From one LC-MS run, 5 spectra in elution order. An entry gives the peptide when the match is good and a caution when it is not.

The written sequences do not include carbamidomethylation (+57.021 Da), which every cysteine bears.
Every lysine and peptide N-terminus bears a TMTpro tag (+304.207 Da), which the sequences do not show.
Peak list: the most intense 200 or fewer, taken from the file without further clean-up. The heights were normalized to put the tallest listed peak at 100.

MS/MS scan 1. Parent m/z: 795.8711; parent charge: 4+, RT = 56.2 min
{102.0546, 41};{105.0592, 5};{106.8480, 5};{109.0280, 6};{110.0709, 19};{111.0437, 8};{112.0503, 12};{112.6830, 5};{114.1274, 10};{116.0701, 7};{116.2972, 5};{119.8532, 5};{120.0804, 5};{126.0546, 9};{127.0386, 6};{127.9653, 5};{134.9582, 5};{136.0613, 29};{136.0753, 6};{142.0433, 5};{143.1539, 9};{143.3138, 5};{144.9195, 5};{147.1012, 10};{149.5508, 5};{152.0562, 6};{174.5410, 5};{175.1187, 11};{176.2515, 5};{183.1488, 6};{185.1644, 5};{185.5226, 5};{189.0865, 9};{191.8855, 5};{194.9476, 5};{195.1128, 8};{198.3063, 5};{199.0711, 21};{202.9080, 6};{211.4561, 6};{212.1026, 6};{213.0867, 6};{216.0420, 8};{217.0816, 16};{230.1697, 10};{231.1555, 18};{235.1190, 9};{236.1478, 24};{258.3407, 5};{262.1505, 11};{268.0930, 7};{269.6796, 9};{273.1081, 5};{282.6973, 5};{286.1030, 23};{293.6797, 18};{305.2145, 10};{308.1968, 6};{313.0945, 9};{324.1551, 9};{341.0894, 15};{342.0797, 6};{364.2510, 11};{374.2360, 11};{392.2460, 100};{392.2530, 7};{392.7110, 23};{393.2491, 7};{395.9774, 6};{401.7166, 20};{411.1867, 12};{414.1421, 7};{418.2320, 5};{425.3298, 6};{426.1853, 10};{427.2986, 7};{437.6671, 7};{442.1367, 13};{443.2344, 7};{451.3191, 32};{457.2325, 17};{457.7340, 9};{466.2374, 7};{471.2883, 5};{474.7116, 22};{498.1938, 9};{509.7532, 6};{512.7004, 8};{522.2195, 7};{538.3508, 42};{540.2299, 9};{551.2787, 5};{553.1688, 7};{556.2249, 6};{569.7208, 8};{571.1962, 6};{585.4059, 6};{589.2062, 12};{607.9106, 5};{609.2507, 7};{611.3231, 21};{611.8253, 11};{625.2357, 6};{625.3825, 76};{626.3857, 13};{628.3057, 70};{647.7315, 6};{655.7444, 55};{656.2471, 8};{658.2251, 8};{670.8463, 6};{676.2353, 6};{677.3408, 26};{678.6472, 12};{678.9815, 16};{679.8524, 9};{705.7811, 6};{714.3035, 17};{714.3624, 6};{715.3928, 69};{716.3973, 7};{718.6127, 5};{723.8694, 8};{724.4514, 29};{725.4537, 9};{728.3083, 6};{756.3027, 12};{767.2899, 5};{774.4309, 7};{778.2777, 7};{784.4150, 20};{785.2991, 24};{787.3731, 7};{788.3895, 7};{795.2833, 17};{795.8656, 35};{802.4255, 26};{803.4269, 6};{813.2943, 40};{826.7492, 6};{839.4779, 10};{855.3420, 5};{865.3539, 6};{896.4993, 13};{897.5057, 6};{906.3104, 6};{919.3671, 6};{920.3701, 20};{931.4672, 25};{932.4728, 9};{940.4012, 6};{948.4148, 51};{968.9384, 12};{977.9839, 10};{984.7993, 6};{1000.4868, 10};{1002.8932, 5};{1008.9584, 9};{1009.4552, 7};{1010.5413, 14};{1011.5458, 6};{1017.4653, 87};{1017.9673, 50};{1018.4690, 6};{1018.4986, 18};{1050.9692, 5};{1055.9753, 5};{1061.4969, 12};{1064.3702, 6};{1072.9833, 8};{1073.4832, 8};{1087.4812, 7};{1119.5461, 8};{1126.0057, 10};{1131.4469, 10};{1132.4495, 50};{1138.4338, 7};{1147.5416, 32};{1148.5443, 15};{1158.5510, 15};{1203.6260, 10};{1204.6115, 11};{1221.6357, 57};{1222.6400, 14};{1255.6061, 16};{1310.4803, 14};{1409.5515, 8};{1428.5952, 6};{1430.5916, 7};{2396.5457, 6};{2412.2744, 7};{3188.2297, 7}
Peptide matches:
- SPPESESEPY(+79.97)TFSHPNNGDVSSK (prob. 0.85)
- SPPESESEPYT(+79.97)FSHPNNGDVSSK (prob. 0.10)
- SPPESESEPYTFS(+79.97)HPNNGDVSSK (prob. 0.05)
Too few site-determining ions to place the modification firmly.
Elemental formula: C122[13C]14H205N30[15N]4O51P
Protein: CUB domain-containing protein 1 (CDCP1, Q9H5V8)
Protein positions: 797-819
Neutral mass: 3179.455 Da
Order not fixed by the main ion series: P2-E4, Y10-S13, P15-N16
Peak labels (best match): 451.3191 y1, 538.3508 y2, 269.6796 y2²⁺, 625.3825 y3, 724.4514 y4, 839.4779 y5, 896.4993 y6, 1010.5413 y7, 1221.6357 y9, 611.3231 y9²⁺, 679.8524 y10²⁺, 968.9384 y14²⁺, 1017.4653 y15²⁺, 678.6472 y15³⁺, 392.2460 b1, 715.3928 b4, 802.4255 b5, 931.4672 b6, 1018.4986 b7, 1147.5416 b8, 1203.6260 y9-H2O, 1204.6115 y9-NH3, 670.8463 y10-H2O²⁺, 714.3624 y11-H2O²⁺, 788.3895 y12-NH3²⁺, 1008.9584 y15-NH3²⁺, 1072.9833 y16-H2O²⁺, 471.2883 b2-H2O, 784.4150 b5-H2O, 1000.4868 b7-H2O, 364.2510 a1, 774.4309 a5, 1119.5461 a8, 795.8656 prec⁴⁺, 189.0865 int. ES-CO, 195.1128 int. PP, 199.0711 int. ES-H2O, 212.1026 int. PN, 217.0816 int. ES, 235.1190 int. HP, 313.0945 int. PY(+79.97)-CO, 324.1551 int. PPE, 341.0894 int. PY(+79.97), 411.1867 int. PPES, 442.1367 int. PY(+79.97)T, 498.1938 int. PNNGD, 540.2299 int. PPESE, 589.2062 int. PY(+79.97)TF, 676.2353 int. PY(+79.97)TFS, 813.2943 int. PY(+79.97)TFSH, 102.0546 imm. E, 110.0709 imm. H, 120.0804 imm. F, 136.0753 imm. Y, 216.0420 imm. Y(ph), 305.2145 intact tag, 393.2491 b1 13C, 611.8253 y9²⁺ 13C, 626.3857 y3 13C, 678.9815 y15³⁺ 13C, 716.3973 b4 13C, 725.4537 y4 13C, 803.4269 b5 13C, 897.5057 y6 13C, 932.4728 b6 13C, 1009.4552 y15-NH3²⁺ 13C, 1011.5458 y7 13C, 1017.9673 y15²⁺ 13C, 1018.4690 y15²⁺ 13C2, 1073.4832 y16-H2O²⁺ 13C, 1148.5443 b8 13C, 1222.6400 y9 13C

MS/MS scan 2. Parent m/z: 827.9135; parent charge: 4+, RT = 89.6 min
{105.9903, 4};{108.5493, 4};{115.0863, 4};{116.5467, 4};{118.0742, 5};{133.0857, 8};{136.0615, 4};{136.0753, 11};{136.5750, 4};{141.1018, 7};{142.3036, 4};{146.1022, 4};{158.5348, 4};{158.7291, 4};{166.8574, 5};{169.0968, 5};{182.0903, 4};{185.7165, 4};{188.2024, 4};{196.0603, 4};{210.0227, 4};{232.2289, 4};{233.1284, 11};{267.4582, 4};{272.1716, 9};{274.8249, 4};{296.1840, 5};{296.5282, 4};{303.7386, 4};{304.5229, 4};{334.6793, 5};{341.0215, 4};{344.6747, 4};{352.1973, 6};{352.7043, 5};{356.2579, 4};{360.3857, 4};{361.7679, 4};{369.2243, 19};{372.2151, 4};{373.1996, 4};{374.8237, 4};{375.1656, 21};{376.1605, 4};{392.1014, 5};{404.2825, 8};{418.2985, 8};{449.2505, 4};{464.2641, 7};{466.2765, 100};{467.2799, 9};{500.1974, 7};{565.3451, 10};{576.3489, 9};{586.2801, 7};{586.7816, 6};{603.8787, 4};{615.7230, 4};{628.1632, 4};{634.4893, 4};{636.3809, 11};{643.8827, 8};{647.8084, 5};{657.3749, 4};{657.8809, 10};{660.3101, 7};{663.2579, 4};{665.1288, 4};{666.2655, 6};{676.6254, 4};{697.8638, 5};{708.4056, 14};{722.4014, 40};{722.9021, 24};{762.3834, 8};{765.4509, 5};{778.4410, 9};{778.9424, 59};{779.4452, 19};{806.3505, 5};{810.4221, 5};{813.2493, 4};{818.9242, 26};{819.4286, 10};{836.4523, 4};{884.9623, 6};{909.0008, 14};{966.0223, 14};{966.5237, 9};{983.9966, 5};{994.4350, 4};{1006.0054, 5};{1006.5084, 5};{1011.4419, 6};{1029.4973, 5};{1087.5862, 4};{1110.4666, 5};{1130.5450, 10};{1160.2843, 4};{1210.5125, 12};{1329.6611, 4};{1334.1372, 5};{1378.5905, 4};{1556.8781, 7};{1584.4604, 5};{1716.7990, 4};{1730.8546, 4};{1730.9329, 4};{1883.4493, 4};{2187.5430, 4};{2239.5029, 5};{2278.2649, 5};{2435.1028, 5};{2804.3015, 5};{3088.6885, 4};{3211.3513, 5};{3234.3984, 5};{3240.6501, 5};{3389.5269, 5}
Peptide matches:
- VKEEGYELPYNPATDDY(+79.97)AVPPPR (prob. 0.99)
Elemental formula: C135[13C]14H225N30[15N]4O48P
Protein: Docking protein 1 (DOK1, Q99704)
Protein positions: 393-415
Neutral mass: 3307.625 Da
Order not fixed by the main ion series: K2-G5, P9-Y10, P12-A13, T14-D15, D16-Y17, P22-R23
Peak labels: 272.1716 y2, 369.2243 y3, 466.2765 y4, 565.3451 y5, 636.3809 y6, 994.4350 y8, 1210.5125 y10, 1378.5905 y12, 404.2825 b1, 576.3489 b5²⁺, 657.8809 b6²⁺, 722.4014 b7²⁺, 1556.8781 b8, 778.9424 b8²⁺, 909.0008 b10²⁺, 966.0223 b11²⁺, 352.1973 y3-NH3, 449.2505 y4-NH3, 141.1018 int. PA-CO, 169.0968 int. PA, 375.1656 int. PYN, 500.1974 int. PATDD, 136.0753 imm. Y, 467.2799 y4 13C, 722.9021 b7²⁺ 13C, 779.4452 b8²⁺ 13C, 966.5237 b11²⁺ 13C

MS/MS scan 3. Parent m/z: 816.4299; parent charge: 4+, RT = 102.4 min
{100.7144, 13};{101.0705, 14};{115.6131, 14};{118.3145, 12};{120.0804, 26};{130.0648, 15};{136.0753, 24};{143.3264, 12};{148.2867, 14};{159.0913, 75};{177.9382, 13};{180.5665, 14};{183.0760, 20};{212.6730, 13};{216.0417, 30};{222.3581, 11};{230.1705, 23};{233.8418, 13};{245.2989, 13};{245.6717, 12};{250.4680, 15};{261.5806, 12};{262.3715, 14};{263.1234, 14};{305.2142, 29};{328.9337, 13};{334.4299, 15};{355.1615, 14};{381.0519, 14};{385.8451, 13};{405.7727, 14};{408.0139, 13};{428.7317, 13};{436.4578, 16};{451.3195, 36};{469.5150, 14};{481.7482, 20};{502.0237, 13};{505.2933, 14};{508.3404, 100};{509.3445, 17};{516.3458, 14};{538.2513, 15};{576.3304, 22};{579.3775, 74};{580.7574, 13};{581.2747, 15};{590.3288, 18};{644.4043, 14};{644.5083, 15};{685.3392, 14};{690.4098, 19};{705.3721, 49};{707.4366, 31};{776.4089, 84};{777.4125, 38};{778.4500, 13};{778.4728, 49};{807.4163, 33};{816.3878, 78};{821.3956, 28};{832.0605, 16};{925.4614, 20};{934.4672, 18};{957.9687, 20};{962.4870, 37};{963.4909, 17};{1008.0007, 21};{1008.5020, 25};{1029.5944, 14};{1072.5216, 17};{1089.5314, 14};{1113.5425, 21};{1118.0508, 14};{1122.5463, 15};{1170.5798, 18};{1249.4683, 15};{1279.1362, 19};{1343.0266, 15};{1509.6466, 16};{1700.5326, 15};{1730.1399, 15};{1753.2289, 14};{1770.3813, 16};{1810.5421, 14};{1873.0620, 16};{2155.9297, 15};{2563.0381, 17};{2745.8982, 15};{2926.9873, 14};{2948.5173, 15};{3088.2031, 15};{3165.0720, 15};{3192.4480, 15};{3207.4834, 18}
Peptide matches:
- AEAEAWY(+79.97)QTKFETLQAQAGK (prob. 0.90)
Elemental formula: C126[13C]21H228N29[15N]6O45P
Protein: Keratin, type II cytoskeletal 7 (KRT7, P08729)
Protein positions: 277-296
Neutral mass: 3261.690 Da
Order not fixed by the main ion series: A1-E2, Q8-T13, L14-Q15
Peak labels: 451.3195 y1, 508.3404 y2, 579.3775 y3, 707.4366 y4, 778.4728 y5, 1029.5944 y13²⁺, 505.2933 b2, 576.3304 b3, 705.3721 b4, 776.4089 b5, 962.4870 b6, 1122.5463 b13²⁺, 690.4098 y4-NH3, 925.4614 b10-NH3²⁺, 1113.5425 b13-H2O²⁺, 1170.5798 b14-NH3²⁺, 101.0705 imm. Q, 120.0804 imm. F, 136.0753 imm. Y, 159.0913 imm. W, 216.0417 imm. Y(ph), 305.2142 intact tag, 509.3445 y2 13C, 777.4125 b5 13C, 963.4909 b6 13C

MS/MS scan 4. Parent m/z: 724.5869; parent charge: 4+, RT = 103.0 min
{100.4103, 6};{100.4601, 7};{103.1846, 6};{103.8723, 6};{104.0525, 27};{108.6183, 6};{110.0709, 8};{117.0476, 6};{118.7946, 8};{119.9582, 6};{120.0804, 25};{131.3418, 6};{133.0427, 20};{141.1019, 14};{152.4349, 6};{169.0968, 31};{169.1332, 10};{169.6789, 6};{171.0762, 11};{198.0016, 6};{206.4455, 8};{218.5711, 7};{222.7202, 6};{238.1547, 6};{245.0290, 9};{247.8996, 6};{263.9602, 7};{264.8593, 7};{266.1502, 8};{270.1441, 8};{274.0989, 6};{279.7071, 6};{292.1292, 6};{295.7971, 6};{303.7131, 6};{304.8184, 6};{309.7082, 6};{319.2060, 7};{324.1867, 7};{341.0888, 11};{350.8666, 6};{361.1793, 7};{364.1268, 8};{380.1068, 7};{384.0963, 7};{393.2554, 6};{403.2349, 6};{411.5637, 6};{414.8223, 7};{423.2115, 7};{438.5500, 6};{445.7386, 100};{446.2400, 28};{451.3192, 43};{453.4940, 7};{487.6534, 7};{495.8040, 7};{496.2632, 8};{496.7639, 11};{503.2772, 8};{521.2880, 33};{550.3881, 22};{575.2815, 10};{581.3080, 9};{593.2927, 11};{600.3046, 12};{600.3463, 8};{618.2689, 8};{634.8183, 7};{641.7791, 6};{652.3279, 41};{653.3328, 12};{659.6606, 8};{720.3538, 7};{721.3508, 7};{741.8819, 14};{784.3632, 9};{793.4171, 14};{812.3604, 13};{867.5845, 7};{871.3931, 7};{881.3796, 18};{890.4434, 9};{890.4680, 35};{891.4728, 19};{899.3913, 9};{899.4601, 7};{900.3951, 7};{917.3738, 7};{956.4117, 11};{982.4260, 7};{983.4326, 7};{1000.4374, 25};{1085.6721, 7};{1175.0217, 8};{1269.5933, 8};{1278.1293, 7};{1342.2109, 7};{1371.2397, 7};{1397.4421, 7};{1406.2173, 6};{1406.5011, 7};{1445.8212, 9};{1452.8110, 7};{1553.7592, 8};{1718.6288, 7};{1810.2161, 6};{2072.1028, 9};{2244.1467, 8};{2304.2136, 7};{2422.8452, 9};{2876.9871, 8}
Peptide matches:
- ESMCSTPAFPVS(+79.97)PETPY(+79.97)VK (prob. 0.70)
- ESMCSTPAFPVSPET(+79.97)PY(+79.97)VK (prob. 0.30)
Too few site-determining ions to place the modification firmly.
Protein: Tensin-3 (TNS3, Q68CZ2)
Protein positions: 839-857
Neutral mass: 2894.318 Da
Peak labels (best match): 451.3192 y1, 550.3881 y2, 793.4171 y3, 890.4680 y4, 445.7386 y4²⁺, 496.2632 y5²⁺, 521.2880 b2, 652.3279 b3, 812.3604 b4, 899.3913 b5, 1000.4374 b6, 600.3046 y7-H2O²⁺, 741.8819 y10-H3PO4²⁺, 899.4601 y13-H3PO4²⁺, 503.2772 b2-H2O, 881.3796 b5-H2O, 982.4260 b6-H2O, 784.3632 a4, 871.3931 a5, 141.1019 int. PA-CO, 169.0968 int. PA, 270.1441 int. TPA, 341.0888 int. PY(+79.97), 364.1268 int. PVS(+79.97), 104.0525 imm. M, 120.0804 imm. F, 133.0427 imm. C(cam), 446.2400 y4²⁺ 13C, 653.3328 b3 13C, 891.4728 y4 13C, 900.3951 b5 13C, 983.4326 b6-H2O 13C

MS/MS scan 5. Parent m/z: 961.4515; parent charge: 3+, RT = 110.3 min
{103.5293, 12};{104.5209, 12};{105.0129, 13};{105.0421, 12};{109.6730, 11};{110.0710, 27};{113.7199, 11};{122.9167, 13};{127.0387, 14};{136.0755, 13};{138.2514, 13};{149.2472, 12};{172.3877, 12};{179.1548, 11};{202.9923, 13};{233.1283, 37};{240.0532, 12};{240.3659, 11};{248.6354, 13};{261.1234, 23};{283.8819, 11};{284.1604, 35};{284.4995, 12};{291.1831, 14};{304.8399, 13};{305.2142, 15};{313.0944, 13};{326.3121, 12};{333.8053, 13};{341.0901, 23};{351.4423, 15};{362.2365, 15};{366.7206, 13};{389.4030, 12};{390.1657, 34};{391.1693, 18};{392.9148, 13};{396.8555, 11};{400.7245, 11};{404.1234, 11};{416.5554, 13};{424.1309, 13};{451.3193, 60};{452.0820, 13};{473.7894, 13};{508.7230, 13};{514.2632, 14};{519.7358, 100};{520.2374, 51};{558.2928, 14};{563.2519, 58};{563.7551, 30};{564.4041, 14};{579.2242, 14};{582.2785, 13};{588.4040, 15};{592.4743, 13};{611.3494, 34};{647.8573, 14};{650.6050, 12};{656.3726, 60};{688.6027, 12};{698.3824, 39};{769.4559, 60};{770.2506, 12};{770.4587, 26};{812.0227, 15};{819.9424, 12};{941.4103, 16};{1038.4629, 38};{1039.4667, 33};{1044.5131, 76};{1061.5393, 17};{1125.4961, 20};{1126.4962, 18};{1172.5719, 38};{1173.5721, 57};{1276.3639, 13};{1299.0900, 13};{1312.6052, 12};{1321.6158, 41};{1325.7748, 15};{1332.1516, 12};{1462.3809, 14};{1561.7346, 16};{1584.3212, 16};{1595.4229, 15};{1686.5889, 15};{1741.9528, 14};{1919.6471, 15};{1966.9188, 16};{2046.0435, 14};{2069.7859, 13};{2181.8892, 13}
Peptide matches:
- GFFICDQPYEPVSPY(+79.97)SCK (prob. 0.99)
Elemental formula: C116[13C]14H191N24[15N]4O39PS2
Protein: Bifunctional glutamate/proline--tRNA ligase (EPRS1, P07814)
Protein positions: 676-693
Neutral mass: 2881.333 Da
Order not fixed by the main ion series: C5-D6, P8-E10, P11-V12
Peak labels: 451.3193 y1, 611.3494 y2, 698.3824 y3, 941.4103 y4, 1038.4629 y5, 519.7358 y5²⁺, 1125.4961 y6, 563.2519 y6²⁺, 1321.6158 y8, 362.2365 b1, 656.3726 b3, 769.4559 b4, 1044.5131 b6, 1172.5719 b7, 1561.7346 b10, 284.1604 int. PVS, 390.1657 int. PYE, 404.1234 int. CDQ, 136.0755 imm. Y, 305.2142 intact tag, 391.1693 int. PYE 13C, 520.2374 y5²⁺ 13C, 563.7551 y6²⁺ 13C, 770.4587 b4 13C, 1039.4667 y5 13C, 1126.4962 y6 13C

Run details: The sample was prepared from Homo sapiens. Tryptic peptides TMT-labelled and pooled; phosphotyrosine immunoprecipitation (4G10, PT66) then Fe-NTA cleanup; C18 capillary nanoLC, DDA on Orbitrap Exploris 480; crude total peptides run on Q Exactive Plus for channel normalisation. The digest was prepared with trypsin. MS/MS on Orbitrap Exploris 480, fragmentation by HCD.